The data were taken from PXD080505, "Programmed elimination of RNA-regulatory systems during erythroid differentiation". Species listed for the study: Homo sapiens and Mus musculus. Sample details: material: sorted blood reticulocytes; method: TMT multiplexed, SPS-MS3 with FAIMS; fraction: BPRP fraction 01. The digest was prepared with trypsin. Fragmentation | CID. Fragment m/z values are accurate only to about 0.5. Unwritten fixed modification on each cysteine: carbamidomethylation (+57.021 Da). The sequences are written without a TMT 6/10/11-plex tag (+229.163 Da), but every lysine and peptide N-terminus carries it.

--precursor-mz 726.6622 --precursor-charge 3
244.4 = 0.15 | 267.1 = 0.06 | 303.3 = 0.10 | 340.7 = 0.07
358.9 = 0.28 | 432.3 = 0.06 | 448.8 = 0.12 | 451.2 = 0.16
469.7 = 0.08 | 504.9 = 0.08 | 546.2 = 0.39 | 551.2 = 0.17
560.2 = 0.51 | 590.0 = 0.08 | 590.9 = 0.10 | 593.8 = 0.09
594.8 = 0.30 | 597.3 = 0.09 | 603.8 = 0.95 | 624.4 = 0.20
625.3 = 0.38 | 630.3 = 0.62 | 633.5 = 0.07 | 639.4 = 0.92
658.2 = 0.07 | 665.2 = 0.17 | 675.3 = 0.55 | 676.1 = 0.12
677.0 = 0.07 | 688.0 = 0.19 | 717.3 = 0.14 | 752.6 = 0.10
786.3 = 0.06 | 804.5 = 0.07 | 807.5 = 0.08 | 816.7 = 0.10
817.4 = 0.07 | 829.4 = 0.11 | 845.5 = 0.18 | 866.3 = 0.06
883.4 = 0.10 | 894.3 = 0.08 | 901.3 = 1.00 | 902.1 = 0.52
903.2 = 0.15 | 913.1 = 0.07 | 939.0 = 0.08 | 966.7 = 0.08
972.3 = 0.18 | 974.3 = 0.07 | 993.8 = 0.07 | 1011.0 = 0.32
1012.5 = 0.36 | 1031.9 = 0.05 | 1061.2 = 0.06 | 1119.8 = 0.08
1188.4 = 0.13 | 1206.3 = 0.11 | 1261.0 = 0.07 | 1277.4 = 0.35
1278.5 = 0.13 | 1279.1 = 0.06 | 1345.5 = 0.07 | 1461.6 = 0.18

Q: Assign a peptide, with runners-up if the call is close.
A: RESDESGESAPEEGGEGAR - 99%

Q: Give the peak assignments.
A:
303.3 y3
432.3 y4
451.2 y9²⁺
546.2 y6
560.2 b8²⁺
594.8 y12²⁺ or b9-H2O²⁺
603.8 b9²⁺
630.3 b10-H2O²⁺
639.4 b10²⁺
675.3 y7
688.0 b11²⁺
717.3 b4
752.6 b12²⁺
786.3 y8-H2O
816.7 b13²⁺
829.4 b5-NH3
845.5 b14²⁺
883.4 y9-H2O
901.3 y9
902.1 y9 isotope
972.3 y10
1188.4 y12
1206.3 b9
1277.4 b10
1278.5 b10 isotope
1461.6 y15

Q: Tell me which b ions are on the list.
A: b4, b8, b9, b10, b11, b12, b13 and b14.

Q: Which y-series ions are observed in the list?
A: y3, y4, y6, y7, y9, y10, y12 and y15.

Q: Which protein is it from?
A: Autophagy-related protein 9A (Atg9a, Q68FE2, Mus musculus), residues 733 to 751.

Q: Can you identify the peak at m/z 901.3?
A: That's y9 at m/z 901.3, in other words the last 9 residues (PEEGGEGAR), charge 1+.